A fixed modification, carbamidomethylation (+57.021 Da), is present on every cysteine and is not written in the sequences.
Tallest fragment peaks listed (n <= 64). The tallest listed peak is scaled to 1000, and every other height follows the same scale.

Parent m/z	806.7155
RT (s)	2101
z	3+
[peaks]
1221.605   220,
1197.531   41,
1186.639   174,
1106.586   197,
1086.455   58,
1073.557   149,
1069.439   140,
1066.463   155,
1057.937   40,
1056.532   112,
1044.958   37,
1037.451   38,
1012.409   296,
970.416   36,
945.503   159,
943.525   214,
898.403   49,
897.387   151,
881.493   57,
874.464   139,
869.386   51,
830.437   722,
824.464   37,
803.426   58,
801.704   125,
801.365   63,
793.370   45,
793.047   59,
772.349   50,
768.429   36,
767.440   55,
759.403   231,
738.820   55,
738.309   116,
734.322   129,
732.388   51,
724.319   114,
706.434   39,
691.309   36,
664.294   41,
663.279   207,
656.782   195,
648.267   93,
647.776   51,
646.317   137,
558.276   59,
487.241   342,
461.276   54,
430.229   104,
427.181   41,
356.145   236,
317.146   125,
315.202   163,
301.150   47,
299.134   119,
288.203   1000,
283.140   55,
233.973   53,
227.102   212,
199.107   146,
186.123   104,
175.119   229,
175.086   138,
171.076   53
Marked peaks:
ion	m/z
y1 +R	175.119
y2 +L	288.203
y5 +NED	646.317
y6 +L	759.403
y7 +A	830.437
y8 +I	943.525
y9 +Y	1106.586
y10 +D	1221.605
b5	663.279
b6 +A	734.322
b7 +Y	897.387
b8 +D	1012.409
b9 +G	1069.439
b10 +K	1197.531
b11^2 +D	656.782
b12^2 +Y	738.309
b11-18^2	647.776
b11-17^2	648.267
a7	869.386
int. GK	186.123
int. DGK	301.150
int. YIAL	461.276
Shortlist:
* (+43.01)-GYRQDAYDGKDYIALNEDLR [very strong]
Formula: C104H156N30O37
Theoretical neutral mass: 2417.1248 Da
Precursor mass error: -0.0 ppm
Share of listed intensity explained: 54%
Protein match: HLA class I histocompatibility antigen, A alpha chain (HLA-A, P04439)
Residues: 136-155
Organism: Homo sapiens
Observed mass: 2417.125 Da

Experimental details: Organism of origin: Homo sapiens. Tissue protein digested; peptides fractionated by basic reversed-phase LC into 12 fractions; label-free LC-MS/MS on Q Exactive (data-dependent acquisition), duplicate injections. The sample: material: lung tissue; clinical group: lung squamous cell carcinoma tumor; method: label-free LC-MS/MS, Q Exactive, basic reversed-phase fractionation; fraction: bRPLC fraction 08. Protease used: trypsin. Method used for fragmentation: HCD.